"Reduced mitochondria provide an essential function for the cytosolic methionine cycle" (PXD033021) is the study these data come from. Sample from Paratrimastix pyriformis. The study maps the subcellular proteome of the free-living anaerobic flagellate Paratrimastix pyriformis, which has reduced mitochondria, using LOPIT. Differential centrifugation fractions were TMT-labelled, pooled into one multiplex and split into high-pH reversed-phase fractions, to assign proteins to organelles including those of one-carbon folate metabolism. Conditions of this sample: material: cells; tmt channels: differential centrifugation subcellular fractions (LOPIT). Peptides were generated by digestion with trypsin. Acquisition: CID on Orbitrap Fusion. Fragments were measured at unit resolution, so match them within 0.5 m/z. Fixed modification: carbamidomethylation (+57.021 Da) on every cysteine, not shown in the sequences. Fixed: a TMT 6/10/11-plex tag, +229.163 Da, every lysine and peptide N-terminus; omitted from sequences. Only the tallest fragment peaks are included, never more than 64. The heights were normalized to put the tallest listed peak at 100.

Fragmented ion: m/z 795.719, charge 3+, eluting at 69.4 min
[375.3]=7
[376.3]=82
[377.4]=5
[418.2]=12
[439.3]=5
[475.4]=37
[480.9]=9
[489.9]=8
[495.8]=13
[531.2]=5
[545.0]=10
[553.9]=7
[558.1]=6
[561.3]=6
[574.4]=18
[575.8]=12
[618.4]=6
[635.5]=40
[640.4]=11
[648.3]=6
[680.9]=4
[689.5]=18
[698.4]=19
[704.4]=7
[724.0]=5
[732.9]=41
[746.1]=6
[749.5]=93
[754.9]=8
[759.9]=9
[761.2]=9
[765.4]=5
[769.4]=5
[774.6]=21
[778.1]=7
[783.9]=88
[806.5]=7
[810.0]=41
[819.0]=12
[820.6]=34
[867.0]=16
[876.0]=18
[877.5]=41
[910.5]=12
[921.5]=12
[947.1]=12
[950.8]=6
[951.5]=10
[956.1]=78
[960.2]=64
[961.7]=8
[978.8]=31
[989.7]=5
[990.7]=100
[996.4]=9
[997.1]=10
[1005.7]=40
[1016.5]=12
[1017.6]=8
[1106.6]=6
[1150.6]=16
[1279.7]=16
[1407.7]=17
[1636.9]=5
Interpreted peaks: 376.3 is y1 | 475.4 is y2 | 635.5 is y3 | 749.5 is y4 | 820.6 is y5 | 921.5 is y6 | 978.8 is y7 | 489.9 is y7++ | 1106.6 is y8 | 553.9 is y8++ | 698.4 is y10++ | 754.9 is y11++ | 561.3 is b3 | 648.3 is b4 | 806.5 is b6 | 877.5 is b7 | 439.3 is b7++ | 990.7 is b8 | 1150.6 is b9 | 575.8 is b9++ | 1279.7 is b10 | 640.4 is b10++ | 1407.7 is b11 | 704.4 is b11++ | 732.9 is b12++ | 876.0 is b15++ | 956.1 is b16++ | 1005.7 is b17++ | 689.5 is y10-H2O++ | 746.1 is y11-H2O++ | 724.0 is b12-H2O++ | 774.6 is b13-H2O++ | 867.0 is b15-H2O++ | 947.1 is b16-H2O++ | 810.0 is b14-H2O++ or y13-H2O++ | 819.0 is y13++ or b14++ | 377.4 is y1 isotope
Interpretation: ESDSTGAICEQGTANCVK - high, 99%
Mods: only the fixed ones
Theoretical neutral mass: 2384.1354 Da
Share of listed intensity explained: 72%
Bond coverage: 14 of 17
From protein: PSI domain-containing protein (PAPYR_1971, A0ABQ8USA2)
Location: 88-105
Measured neutral mass: 2384.135 Da